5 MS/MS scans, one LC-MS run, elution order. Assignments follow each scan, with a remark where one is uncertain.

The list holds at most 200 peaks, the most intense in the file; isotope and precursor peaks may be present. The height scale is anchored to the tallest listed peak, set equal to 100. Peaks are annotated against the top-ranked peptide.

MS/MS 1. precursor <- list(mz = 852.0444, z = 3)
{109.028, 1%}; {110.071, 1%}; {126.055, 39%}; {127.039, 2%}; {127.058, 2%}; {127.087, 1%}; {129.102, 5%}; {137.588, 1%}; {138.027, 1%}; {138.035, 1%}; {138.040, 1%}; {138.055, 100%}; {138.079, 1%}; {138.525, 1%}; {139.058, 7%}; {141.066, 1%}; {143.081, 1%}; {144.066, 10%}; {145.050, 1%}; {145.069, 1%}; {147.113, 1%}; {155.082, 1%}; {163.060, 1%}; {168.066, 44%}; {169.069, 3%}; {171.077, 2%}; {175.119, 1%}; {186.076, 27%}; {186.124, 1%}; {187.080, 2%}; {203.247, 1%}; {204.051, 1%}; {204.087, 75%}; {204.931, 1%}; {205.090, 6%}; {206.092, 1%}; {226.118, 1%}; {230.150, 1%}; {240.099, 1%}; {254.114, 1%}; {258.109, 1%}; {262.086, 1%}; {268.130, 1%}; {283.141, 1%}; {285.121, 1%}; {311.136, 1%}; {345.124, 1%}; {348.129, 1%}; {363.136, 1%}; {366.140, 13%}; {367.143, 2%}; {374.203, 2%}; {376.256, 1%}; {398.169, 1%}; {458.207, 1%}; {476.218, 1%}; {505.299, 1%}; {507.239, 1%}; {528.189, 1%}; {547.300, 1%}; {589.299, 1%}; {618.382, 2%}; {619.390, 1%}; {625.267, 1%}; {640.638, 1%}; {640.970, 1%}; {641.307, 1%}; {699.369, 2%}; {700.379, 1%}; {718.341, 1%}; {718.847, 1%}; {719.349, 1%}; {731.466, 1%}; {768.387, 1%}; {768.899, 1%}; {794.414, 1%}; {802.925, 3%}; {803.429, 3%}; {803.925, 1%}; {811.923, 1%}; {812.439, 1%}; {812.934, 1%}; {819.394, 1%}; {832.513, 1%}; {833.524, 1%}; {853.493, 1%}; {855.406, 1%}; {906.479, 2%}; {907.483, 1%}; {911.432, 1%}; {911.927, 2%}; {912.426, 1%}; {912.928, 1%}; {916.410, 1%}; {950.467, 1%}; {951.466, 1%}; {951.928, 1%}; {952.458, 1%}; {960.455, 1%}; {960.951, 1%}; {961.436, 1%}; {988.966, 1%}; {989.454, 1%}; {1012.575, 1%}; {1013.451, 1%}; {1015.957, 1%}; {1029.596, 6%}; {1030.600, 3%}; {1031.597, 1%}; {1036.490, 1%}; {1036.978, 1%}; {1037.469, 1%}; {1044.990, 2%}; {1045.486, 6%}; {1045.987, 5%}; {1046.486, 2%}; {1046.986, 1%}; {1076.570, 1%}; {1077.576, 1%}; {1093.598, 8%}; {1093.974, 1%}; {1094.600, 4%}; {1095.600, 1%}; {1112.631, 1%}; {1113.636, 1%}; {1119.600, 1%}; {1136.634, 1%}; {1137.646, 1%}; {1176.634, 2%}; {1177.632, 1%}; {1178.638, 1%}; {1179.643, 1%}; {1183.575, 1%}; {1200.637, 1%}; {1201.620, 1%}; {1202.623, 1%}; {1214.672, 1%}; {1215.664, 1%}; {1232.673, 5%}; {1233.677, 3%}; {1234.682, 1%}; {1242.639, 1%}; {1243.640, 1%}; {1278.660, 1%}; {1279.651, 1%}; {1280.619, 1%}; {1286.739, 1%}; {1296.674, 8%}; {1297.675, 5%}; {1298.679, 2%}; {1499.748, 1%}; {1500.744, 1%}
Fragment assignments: 376.256 y3 | 505.299 y4 | 618.382 y5 | 129.102 y1-H2O | 138.055 oxonium HexNAc fragment | 144.066 oxonium HexNAc fragment | 168.066 oxonium HexNAc-2H2O | 186.076 oxonium HexNAc-H2O | 204.087 oxonium HexNAc | 366.140 oxonium HexHexNAc | 1093.598 Y0 | 1296.674 Y1 | 230.150 int. TK | 139.058 oxonium HexNAc fragment isotope | 145.069 oxonium HexNAc fragment isotope | 169.069 oxonium HexNAc-2H2O isotope | 187.080 oxonium HexNAc-H2O isotope | 205.090 oxonium HexNAc isotope | 206.092 oxonium HexNAc 2nd isotope | 367.143 oxonium HexHexNAc isotope | 619.390 y5 isotope | 1094.600 Y0 isotope | 1095.600 Y0 2nd isotope | 1297.675 Y1 isotope | 1298.679 Y1 2nd isotope
Suggested sequence: N(+1460.53)M(+15.99)TILETKK
Confidence: fairly confident
Alternatives: none close

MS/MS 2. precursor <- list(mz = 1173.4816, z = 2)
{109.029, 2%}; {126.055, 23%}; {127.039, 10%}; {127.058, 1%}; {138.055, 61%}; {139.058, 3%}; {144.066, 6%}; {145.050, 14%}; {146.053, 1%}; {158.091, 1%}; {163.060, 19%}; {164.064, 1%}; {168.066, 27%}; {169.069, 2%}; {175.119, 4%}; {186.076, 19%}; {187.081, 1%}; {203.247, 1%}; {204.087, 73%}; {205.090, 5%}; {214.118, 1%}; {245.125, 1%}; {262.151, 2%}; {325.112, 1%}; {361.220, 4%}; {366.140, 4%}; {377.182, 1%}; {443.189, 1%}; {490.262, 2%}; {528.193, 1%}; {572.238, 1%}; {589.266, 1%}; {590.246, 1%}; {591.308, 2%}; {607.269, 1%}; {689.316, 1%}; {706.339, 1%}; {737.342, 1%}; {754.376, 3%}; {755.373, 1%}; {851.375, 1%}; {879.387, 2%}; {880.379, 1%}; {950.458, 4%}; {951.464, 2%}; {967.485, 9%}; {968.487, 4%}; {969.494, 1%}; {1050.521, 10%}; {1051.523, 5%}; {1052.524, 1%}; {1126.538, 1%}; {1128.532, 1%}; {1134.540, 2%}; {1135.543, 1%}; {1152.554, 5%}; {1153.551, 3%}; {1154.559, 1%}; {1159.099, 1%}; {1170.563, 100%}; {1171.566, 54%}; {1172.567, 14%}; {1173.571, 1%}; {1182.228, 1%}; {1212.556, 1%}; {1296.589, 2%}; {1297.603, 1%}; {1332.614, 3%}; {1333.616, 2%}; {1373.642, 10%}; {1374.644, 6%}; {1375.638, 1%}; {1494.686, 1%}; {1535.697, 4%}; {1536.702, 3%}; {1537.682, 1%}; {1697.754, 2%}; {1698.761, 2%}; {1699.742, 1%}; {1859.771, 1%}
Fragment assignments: 175.119 y1 | 262.151 y2 | 361.220 y3 | 490.262 y4 | 591.308 y5 | 754.376 y6 | 214.118 b2 | 138.055 oxonium HexNAc fragment | 144.066 oxonium HexNAc fragment | 168.066 oxonium HexNAc-2H2O | 186.076 oxonium HexNAc-H2O | 204.087 oxonium HexNAc | 366.140 oxonium HexHexNAc | 967.485 Y0 | 1170.563 Y1 | 1373.642 Y2 | 1535.697 Y3 | 1697.754 Y4 | 139.058 oxonium HexNAc fragment isotope | 169.069 oxonium HexNAc-2H2O isotope | 187.081 oxonium HexNAc-H2O isotope | 205.090 oxonium HexNAc isotope | 755.373 y6 isotope | 968.487 Y0 isotope | 969.494 Y0 2nd isotope | 1171.566 Y1 isotope | 1172.567 Y1 2nd isotope | 1173.571 Y1 3rd isotope | 1374.644 Y2 isotope | 1375.638 Y2 2nd isotope | 1536.702 Y3 isotope | 1698.761 Y4 isotope
Suggested sequence: VN(+1378.48)YTEVSR
Confidence: fairly confident
Alternatives: none close

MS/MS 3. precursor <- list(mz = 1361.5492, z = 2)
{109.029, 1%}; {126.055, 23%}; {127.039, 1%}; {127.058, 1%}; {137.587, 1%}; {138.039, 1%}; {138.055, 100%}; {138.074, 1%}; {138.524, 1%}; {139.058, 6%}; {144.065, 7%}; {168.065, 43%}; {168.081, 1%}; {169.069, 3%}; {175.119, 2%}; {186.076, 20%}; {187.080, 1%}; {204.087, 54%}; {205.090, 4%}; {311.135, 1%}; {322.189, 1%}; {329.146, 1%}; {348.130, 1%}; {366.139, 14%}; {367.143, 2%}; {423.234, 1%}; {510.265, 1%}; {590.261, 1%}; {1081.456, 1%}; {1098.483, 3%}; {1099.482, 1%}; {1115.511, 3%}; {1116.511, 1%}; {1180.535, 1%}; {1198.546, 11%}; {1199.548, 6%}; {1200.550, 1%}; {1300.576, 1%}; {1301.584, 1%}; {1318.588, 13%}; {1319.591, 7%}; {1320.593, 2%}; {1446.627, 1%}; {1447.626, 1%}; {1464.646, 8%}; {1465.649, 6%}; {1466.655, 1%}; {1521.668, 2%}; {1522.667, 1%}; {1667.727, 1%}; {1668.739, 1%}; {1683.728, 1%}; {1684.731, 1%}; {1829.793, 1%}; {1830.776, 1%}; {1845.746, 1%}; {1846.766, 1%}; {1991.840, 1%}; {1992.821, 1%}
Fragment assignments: -
Suggested sequence: no peptide assigned

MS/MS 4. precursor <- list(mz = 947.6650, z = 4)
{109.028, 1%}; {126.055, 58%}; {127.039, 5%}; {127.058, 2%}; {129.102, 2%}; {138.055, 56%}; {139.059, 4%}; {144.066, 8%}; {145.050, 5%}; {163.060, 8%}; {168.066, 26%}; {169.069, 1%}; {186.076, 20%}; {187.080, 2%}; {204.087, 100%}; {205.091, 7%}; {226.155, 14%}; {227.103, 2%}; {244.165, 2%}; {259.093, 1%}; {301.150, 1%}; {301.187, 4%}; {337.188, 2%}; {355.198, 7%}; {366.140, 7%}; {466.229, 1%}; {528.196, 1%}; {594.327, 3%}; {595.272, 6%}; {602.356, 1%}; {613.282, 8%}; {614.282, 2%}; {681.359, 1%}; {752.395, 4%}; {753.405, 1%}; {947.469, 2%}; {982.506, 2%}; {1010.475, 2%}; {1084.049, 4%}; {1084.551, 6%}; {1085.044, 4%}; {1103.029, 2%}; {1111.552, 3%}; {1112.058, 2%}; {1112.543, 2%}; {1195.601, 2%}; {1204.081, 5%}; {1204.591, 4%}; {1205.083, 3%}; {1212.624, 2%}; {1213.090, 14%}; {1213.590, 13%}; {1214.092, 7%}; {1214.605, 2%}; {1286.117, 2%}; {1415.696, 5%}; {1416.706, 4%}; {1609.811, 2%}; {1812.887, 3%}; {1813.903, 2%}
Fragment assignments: 244.165 y2 | 301.187 y3 | 602.356 y6 | 1212.624 y12 | 1609.811 y17 | 982.506 y20++ | 259.093 b2 | 613.282 b5 | 1010.475 b10 | 129.102 y1-H2O | 226.155 y2-H2O | 1195.601 y12-NH3 | 466.229 b4-H2O | 595.272 b5-H2O | 138.055 oxonium HexNAc fragment | 144.066 oxonium HexNAc fragment | 168.066 oxonium HexNAc-2H2O | 186.076 oxonium HexNAc-H2O | 204.087 oxonium HexNAc | 366.140 oxonium HexHexNAc | 528.196 oxonium Hex2HexNAc | 1111.552 Y0++ | 1213.090 Y1++ | 1286.117 Y1+Fuc++ | 227.103 int. EP | 301.150 int. AASA | 337.188 int. EPK-H2O | 355.198 int. EPK | 594.327 int. PKEPAA | 139.059 oxonium HexNAc fragment isotope | 169.069 oxonium HexNAc-2H2O isotope | 187.080 oxonium HexNAc-H2O isotope | 205.091 oxonium HexNAc isotope | 614.282 b5 isotope | 1112.058 Y0++ isotope | 1213.590 Y1++ isotope | 1214.092 Y1++ 2nd isotope
Suggested sequence: EEPKEPAASAPEAQAN(+1565.56)STLGPK
Confidence: fairly confident
Alternatives: none close

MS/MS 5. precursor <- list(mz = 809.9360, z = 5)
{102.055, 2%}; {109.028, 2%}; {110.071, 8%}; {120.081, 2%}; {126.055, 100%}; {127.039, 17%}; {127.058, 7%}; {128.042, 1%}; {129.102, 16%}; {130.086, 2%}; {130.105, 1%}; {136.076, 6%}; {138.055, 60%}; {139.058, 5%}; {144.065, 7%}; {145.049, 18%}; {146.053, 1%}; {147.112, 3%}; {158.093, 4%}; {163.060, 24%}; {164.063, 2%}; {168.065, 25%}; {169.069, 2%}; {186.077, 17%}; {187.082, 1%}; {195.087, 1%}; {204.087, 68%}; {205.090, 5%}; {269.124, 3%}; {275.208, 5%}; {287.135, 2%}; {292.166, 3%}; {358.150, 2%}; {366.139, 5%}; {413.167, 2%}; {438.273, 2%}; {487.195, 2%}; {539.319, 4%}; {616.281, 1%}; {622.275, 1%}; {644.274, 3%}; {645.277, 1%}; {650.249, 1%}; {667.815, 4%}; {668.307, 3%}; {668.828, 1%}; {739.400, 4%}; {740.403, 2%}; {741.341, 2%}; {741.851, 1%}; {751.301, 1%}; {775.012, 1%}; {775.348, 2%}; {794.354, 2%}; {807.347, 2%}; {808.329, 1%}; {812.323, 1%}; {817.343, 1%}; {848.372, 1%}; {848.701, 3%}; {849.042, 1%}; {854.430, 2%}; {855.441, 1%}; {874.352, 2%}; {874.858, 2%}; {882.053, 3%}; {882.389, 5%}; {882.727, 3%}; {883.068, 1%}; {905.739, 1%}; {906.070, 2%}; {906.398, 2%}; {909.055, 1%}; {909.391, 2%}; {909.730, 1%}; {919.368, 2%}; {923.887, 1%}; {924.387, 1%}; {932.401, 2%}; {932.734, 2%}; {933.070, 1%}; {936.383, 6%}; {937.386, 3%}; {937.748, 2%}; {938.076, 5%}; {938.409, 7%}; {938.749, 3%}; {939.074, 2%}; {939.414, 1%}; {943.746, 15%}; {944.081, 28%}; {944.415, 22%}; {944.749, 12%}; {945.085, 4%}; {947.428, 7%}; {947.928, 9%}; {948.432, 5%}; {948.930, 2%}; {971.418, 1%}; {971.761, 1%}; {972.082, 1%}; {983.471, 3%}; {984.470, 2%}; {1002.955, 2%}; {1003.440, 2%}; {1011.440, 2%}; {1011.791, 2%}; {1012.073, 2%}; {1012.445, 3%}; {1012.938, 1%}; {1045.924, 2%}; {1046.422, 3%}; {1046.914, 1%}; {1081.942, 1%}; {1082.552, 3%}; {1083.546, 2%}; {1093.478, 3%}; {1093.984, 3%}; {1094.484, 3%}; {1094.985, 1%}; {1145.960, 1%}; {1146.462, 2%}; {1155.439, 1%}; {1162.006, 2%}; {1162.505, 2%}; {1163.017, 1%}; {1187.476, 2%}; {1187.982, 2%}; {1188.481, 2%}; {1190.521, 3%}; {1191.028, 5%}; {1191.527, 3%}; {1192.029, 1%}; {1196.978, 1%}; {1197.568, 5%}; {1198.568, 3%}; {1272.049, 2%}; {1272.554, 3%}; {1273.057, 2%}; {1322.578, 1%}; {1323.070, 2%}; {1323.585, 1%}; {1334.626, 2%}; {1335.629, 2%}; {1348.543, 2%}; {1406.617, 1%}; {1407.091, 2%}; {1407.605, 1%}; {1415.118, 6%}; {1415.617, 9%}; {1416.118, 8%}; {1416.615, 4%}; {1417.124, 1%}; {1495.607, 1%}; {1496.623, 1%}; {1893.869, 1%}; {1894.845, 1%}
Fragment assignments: 147.112 y1 | 275.208 y2 | 438.273 y3 | 539.319 y4 | 739.400 y6 | 854.430 y7 | 983.471 y8 | 1082.552 y9 | 1197.568 y10 | 1334.626 y11 | 667.815 y11++ | 741.341 y12++ | 1893.869 y16 | 947.428 y16++ | 1093.478 y18++ | 1162.006 y19++ | 775.012 y19+++ | 1190.521 y20++ | 1272.049 y21++ | 848.372 y21+++ | 1322.578 y22++ | 882.053 y22+++ | 905.739 y23+++ | 287.135 b3 | 644.274 b6 | 807.347 b7 | 936.383 b8 | 1348.543 b12 | 1495.607 b13 | 874.352 b15++ | 923.887 b16++ | 1045.924 b18++ | 1145.960 b20++ | 129.102 y1-H2O | 130.086 y1-NH3 | 1002.955 y17-H2O++ | 1003.440 y17-NH3++ | 269.124 b3-H2O | 919.368 b8-NH3 | 808.329 b14-NH3++ | 1187.476 b21-H2O++ | 158.093 a2 | 616.281 a6 | 138.055 oxonium HexNAc fragment | 144.065 oxonium HexNAc fragment | 168.065 oxonium HexNAc-2H2O | 186.077 oxonium HexNAc-H2O | 204.087 oxonium HexNAc | 366.139 oxonium HexHexNAc | 943.746 Y0+++ | 1011.440 Y1+++ | 1415.118 Y0++ | 195.087 int. GH | 292.166 int. YK | 358.150 int. YGH | 413.167 int. EPGE | 487.195 int. GHYE | 102.055 immonium E | 110.071 immonium H | 120.081 immonium F | 136.076 immonium Y | 130.105 y1-H2O isotope | 139.058 oxonium HexNAc fragment isotope | 169.069 oxonium HexNAc-2H2O isotope | 187.082 oxonium HexNAc-H2O isotope | 205.090 oxonium HexNAc isotope | 645.277 b6 isotope | 740.403 y6 isotope | 775.348 y19+++ isotope | 848.701 y21+++ isotope | 849.042 y21+++ 2nd isotope | 855.441 y7 isotope | 874.858 b15++ isotope | 882.389 y22+++ isotope | 882.727 y22+++ 2nd isotope | 883.068 y22+++ 3rd isotope | 906.070 y23+++ isotope | 906.398 y23+++ 2nd isotope | 924.387 b16++ isotope | 937.386 b8 isotope | 944.081 Y0+++ isotope | 944.415 Y0+++ 2nd isotope | 944.749 Y0+++ 3rd isotope | 947.928 y16++ isotope | 948.432 y16++ 2nd isotope | 948.930 y16++ 3rd isotope | 984.470 y8 isotope | 1046.422 b18++ isotope | 1046.914 b18++ 2nd isotope | 1083.546 y9 isotope | 1093.984 y18++ isotope | 1094.484 y18++ 2nd isotope | 1094.985 y18++ 3rd isotope | 1146.462 b20++ isotope | 1162.505 y19++ isotope | 1163.017 y19++ 2nd isotope | 1187.982 b21-H2O++ isotope | 1188.481 b21-H2O++ 2nd isotope | 1191.028 y20++ isotope | 1191.527 y20++ 2nd isotope | 1192.029 y20++ 3rd isotope | 1198.568 y10 isotope | 1272.554 y21++ isotope | 1273.057 y21++ 2nd isotope | 1323.070 y22++ isotope | 1335.629 y11 isotope | 1415.617 Y0++ isotope | 1416.118 Y0++ 2nd isotope | 1416.615 Y0++ 3rd isotope | 1496.623 b13 isotope
Suggested sequence: N(+1216.42)ATYGHYEPGEEFHDVEDAETYKK
Confidence: fairly confident
Alternatives: none close

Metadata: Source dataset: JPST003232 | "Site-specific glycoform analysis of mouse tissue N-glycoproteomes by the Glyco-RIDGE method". The origin of the sample is Mus musculus. Tissue proteins digested, glycopeptides enriched and desialylated (sialidase), optionally fractionated on ODS; analysed on monolithic column nanoLC with LTQ Orbitrap Velos, data-dependent HCD. Recorded for this sample: material: pancreas. Proteolytic enzyme: trypsin. Instrument for these spectra: LTQ Orbitrap Velos.